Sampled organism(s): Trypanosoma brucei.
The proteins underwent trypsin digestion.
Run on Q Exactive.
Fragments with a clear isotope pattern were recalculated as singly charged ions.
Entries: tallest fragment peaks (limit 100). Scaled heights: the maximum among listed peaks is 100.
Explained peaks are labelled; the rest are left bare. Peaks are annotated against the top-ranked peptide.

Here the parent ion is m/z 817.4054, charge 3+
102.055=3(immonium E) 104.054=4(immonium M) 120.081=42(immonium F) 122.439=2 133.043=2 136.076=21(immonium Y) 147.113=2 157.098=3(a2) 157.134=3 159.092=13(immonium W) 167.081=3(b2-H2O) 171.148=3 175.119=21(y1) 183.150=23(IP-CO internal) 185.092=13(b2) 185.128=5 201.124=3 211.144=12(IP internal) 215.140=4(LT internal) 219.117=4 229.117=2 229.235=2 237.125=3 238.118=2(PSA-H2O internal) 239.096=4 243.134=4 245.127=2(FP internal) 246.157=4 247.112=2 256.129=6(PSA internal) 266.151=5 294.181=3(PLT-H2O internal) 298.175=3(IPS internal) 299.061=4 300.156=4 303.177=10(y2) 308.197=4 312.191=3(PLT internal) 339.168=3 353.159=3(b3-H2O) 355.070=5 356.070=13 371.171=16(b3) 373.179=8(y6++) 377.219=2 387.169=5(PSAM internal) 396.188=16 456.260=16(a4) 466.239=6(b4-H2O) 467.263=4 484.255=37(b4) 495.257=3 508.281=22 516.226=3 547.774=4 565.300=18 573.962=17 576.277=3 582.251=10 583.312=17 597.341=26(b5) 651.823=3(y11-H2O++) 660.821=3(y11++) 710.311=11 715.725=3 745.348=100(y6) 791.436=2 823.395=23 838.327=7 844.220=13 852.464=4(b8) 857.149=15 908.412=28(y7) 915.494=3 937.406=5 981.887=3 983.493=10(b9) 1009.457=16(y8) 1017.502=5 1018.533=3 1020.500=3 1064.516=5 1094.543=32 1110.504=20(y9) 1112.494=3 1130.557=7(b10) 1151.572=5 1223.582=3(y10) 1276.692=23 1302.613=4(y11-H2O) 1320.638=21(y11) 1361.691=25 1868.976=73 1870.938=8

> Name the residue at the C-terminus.
Arginine, i.e. R.

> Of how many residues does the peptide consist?
The peptide is 21 residues long.

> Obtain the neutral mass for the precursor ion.
The expression (m/z − 1.00728) × 3 evaluates to 2449.194 Da.

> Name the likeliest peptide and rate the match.
PSWLIPSAMFPLTTYPSEEQR - 99%

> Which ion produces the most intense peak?
You are looking at y6 at m/z 745.348, which corresponds to the last 6 residues (PSEEQR), charge 1+.

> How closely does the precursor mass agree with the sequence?
By calculation the m/z is 817.4069, which means an error of -1.8 ppm.